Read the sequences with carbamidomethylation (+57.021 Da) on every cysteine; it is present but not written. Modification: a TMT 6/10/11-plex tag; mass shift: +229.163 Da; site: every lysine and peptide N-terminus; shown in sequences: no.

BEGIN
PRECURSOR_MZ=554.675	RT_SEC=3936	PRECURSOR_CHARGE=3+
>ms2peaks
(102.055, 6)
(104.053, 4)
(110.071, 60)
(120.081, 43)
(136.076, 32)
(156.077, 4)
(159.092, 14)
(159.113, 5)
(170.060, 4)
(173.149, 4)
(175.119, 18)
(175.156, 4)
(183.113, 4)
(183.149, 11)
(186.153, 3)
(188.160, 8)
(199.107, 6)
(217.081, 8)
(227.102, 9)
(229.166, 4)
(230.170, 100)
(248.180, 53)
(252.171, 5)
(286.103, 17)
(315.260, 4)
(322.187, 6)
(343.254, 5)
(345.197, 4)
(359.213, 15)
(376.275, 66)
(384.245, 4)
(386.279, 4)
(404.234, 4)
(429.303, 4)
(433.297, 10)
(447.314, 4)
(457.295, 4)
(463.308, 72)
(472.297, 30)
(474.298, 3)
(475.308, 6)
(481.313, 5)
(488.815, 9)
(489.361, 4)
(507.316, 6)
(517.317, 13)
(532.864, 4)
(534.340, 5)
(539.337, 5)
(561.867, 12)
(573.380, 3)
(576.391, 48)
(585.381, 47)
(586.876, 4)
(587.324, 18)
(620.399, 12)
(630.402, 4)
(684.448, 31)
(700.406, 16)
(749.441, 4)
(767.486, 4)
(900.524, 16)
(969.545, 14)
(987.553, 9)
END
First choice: EIIVTDSVLSK
Reliability: 0.99
Elemental formula: C69[13C]8H134N14[15N]2O23
Theoretical neutral mass: 1661.0017 Da
Share of listed intensity explained: 47%
Bond coverage: 9 of 10
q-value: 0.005
Measured neutral mass: 1661.003 Da
Stretches of unproven order: T5-D6
Annotated peaks: Imm-E = 102.055, tag ion = 230.170, b1 = 359.213, y1 = 376.275, y2 = 463.308, b2 = 472.297, y3 = 576.391, b3 = 585.381, b4 = 684.448, b5-H2O = 767.486, b6 = 900.524, b7-H2O = 969.545, b7 = 987.553

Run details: Enzymatic digestion was performed using trypsin. MS/MS on Q Exactive, fragmentation by HCD.